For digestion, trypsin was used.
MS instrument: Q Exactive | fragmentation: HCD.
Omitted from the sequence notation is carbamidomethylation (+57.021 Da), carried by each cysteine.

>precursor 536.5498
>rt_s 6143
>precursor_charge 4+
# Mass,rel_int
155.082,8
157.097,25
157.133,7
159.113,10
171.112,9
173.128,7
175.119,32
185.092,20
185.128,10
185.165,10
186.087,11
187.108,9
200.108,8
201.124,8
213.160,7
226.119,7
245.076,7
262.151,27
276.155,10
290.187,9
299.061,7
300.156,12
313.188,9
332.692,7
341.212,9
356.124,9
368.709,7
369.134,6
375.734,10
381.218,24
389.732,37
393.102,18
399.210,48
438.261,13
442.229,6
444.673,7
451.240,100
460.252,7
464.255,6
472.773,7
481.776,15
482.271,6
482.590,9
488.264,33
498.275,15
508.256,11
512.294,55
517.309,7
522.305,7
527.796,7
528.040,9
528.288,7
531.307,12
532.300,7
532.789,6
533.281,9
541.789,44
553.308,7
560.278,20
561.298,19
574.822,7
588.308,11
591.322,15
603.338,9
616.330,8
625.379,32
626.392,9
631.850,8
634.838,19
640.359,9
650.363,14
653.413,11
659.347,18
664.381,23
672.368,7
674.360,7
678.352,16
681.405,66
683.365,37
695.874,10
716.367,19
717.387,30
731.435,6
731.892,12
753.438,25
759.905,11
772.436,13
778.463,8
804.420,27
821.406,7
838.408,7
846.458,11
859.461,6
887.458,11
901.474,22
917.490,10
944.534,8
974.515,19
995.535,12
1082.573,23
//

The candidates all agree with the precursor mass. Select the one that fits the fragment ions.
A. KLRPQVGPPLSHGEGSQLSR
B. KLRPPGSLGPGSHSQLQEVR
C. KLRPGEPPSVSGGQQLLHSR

Answer: C
The counts of b and y ions that match are 3 for A, 4 for B and 29 for C.

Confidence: confident
Marked peaks: 175.119 y1, 262.151 y2, 399.210 y3, 200.108 y3++, 512.294 y4, 625.379 y5, 753.438 y6, 995.535 y9, 498.275 y9++, 1082.573 y10, 541.789 y10++, 591.322 y11++, 634.838 y12++, 683.365 y13++, 731.892 y14++, 488.264 y14+++, 672.368 y19+++, 681.405 b6, 778.463 b7, 389.732 b7++, 438.261 b8++, 481.776 b9++, 531.307 b10++, 574.822 b11++, 603.338 b12++, 631.850 b13++, 695.874 b14++, 464.255 b14+++, 759.905 b15++, 368.709 y6-NH3++, 532.789 y10-H2O++, 533.281 y10-NH3++, 674.360 y13-H2O++, 664.381 b6-NH3, 332.692 b6-NH3++, 381.218 b7-NH3++, 944.534 b9-H2O, 472.773 b9-H2O++, 522.305 b10-H2O++, 653.413 a6, 155.082 internal PG, 157.097 internal PS-CO, 159.113 internal SV-CO, 185.092 internal PS, 186.087 internal GQ, 187.108 internal SV